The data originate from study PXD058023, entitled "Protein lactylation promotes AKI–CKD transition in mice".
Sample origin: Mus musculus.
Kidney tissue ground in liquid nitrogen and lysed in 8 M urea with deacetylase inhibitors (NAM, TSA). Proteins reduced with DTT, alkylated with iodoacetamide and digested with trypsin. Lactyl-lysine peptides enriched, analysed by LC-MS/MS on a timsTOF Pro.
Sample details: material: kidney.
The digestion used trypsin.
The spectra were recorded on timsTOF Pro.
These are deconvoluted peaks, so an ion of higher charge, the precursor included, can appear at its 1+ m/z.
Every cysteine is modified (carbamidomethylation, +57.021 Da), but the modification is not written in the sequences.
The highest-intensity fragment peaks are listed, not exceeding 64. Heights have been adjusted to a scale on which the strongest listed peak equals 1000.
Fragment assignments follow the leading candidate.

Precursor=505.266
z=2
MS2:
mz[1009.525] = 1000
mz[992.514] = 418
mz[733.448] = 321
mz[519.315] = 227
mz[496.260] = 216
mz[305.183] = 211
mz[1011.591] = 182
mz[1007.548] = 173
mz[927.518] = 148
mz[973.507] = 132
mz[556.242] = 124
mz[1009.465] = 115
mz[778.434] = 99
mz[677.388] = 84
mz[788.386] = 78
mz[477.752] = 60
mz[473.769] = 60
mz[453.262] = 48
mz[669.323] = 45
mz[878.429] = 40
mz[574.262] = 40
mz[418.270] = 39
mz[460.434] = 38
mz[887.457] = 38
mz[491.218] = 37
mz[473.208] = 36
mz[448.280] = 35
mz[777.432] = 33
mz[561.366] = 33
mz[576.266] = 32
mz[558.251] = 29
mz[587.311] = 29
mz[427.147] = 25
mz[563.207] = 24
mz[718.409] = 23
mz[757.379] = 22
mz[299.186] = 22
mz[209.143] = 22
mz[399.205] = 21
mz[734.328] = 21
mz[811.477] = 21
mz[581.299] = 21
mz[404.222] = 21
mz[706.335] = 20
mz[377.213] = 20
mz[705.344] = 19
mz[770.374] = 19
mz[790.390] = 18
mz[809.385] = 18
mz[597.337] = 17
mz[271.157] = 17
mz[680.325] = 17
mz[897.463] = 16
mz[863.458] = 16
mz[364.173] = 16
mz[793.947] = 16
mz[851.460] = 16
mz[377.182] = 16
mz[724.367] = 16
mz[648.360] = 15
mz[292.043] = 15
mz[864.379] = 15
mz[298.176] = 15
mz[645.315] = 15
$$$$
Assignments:
305.18 y3
418.27 y4
473.21 b3-H2O
491.22 b3
496.26 precursor-H2O(2+)
519.32 y5
705.34 b5
733.45 y6
788.39 b6-H2O
863.46 y7-NH3
1009.53 precursor
Assignment: EM(ox)K(hib)TITGK 90%
Modifications: oxidation on M2 and hydroxyisobutyrylation on K3 | Theoretical neutral mass: 1008.5161 Da | Intensity explained: 46% | Bond coverage: 4 of 7 | Source protein: Actin-related protein 2/3 complex subunit 2 (Arpc2, Q9CVB6) | Residues: 288-295 | Measured neutral mass: 1008.517 Da | Order not shown by the fragments: E1-M2, T6-K8